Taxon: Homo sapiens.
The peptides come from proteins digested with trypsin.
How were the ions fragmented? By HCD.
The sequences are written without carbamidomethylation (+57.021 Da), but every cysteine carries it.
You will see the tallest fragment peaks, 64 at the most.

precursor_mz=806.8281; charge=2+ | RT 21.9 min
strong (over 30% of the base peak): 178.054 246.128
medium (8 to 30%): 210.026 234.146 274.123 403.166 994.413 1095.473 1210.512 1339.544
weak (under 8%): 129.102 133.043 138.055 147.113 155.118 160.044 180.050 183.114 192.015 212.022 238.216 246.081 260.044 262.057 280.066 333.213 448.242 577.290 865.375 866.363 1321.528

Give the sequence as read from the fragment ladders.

Precursor neutral mass is 1611.642 Da (m/z 806.8281, charge state 2+).

y ions, from the C-terminus, starting at water plus a proton (19.018):
y1 147.113: +128.095 = K
y2 234.146: +87.033 = S
y3 333.213: +99.067 = V
y4 448.242: +115.029 = D
y5 577.290: +129.048 = E
y7 865.375: +288.085 = possibly C(+57.02) + Q
y8 994.413: +129.038 = E
y9 1095.473: +101.060 = T
y10 1210.512: +115.039 = D
y11 1339.544: +129.032 = E
Remaining mass between the last y ion and MH+: 273.10 = possibly C(+57.02) + L/I, or S + W

b ions: N-terminus first, starting mass one proton (1.007):
b2 274.123: +273.116 = possibly C(+57.02) + L/I, or S + W
b3 403.166: +129.043 = E

Putting the steps together: [273.116]EDTE[288.085]EDVSK. This is not a full sequence.

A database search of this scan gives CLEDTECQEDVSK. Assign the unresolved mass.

- C[Carbamidomethyl]L: calculated 273.115, observed 273.116
- C[Carbamidomethyl]Q: calculated 288.089, observed 288.085
Whole peptide: calculated 1611.639 Da, measured 1611.642.

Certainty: firm
Ion assignments: 246.128 -> a2, 1339.544 -> y11, 274.123 -> b2, 1210.512 -> y10, 403.166 -> b3, 234.146 -> y2, 1095.473 -> y9, 994.413 -> y8, 448.242 -> y4, 865.375 -> y7, 577.290 -> y5, 133.043 -> a1, 1321.528 -> y11-H2O, 147.113 -> y1, 333.213 -> y3, 129.102 -> y1-H2O